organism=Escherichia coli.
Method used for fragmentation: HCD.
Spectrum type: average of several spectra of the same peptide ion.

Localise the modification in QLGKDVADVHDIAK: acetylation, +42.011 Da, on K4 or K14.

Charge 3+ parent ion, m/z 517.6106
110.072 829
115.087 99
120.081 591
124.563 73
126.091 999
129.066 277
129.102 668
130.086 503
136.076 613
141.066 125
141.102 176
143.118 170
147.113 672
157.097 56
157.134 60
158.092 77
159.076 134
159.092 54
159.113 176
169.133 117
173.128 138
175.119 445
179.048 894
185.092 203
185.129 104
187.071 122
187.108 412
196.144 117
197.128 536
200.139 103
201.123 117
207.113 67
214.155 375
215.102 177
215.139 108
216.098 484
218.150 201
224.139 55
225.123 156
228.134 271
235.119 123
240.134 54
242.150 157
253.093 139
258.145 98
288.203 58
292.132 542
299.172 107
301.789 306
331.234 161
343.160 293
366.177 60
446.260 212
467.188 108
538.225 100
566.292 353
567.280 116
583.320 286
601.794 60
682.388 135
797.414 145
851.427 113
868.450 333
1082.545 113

Ion evidence (y1 at 147.113, y5 at 583.320 and y8 at 868.450) fits K4, not K14. Assigned site K4: QLGK(ac)DVADVHDIAK.

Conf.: confident
Annotation:
147.11 → y1 +K
218.15 → y2 +A
331.23 → y3 +I
446.26 → y4 +D
583.32 → y5 +H
682.39 → y6 +V
797.41 → y7 +D
868.45 → y8 +A
1082.55 → y10 +DV
242.15 → b2 +QL
299.17 → b3 +G
129.10 → y1-H2O
130.09 → y1-NH3
200.14 → y2-H2O
201.12 → y2-NH3
224.14 → b2-H2O
225.12 → b2-NH3
566.29 → b5-H2O
567.28 → b5-NH3
851.43 → b8-H2O
601.79 → b11-H2O++
214.16 → a2
343.16 → GK(ac)D internal
366.18 → HDI internal
467.19 → DVHD internal
110.07 → Imm-H
126.09 → Imm-K(ac)-NH3
143.12 → Imm-K(ac)